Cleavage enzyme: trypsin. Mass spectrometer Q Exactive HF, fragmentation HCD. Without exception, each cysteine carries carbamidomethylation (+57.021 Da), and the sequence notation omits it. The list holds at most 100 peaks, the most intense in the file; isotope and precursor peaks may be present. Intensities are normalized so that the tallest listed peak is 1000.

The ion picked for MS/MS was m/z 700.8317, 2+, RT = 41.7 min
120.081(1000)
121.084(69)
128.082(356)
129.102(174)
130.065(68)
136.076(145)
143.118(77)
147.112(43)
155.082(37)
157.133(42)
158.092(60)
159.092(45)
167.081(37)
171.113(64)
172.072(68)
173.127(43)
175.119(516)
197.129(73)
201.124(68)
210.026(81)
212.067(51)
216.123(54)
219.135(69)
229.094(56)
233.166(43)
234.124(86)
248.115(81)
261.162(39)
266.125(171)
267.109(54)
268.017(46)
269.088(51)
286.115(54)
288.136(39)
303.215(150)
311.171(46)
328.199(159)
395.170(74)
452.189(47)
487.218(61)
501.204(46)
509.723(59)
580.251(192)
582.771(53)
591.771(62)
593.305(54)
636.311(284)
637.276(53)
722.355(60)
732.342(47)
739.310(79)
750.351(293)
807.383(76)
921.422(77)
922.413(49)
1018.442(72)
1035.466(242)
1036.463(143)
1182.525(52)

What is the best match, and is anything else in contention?
GAHEGQGLGNNFLS, almost certain, 99%

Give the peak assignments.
{"120.081": "Imm-F", "121.084": "Imm-F isotope", "143.118": "internal-GL-CO", "171.113": "internal-GL", "172.072": "internal-GN", "201.124": "y2-H2O", "219.135": "y2", "229.094": "internal-NN", "233.166": "internal-FL-CO", "248.115": "b3-H2O", "261.162": "internal-FL", "266.125": "b3", "267.109": "internal-HE", "286.115": "internal-GNN", "395.170": "b4", "452.189": "b5", "509.723": "b11-NH3 2+", "580.251": "b6", "582.771": "b12-H2O 2+", "591.771": "b12 2+", "637.276": "b7", "732.342": "b8-H2O", "750.351": "b8", "807.383": "b9", "921.422": "b10", "1018.442": "b11-NH3", "1035.466": "b11", "1036.463": "b11 isotope", "1182.525": "b12"}

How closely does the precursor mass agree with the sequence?
The calculated m/z equals 700.8313; accordingly, the error equals +0.6 ppm.

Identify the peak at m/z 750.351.
m/z 750.351 is b8: the first 8 residues (GAHEGQGL), charge 1+.

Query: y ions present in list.
y2.

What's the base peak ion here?
The ion observed at m/z 120.081 is Imm-F. It represents the immonium ion of phenylalanine.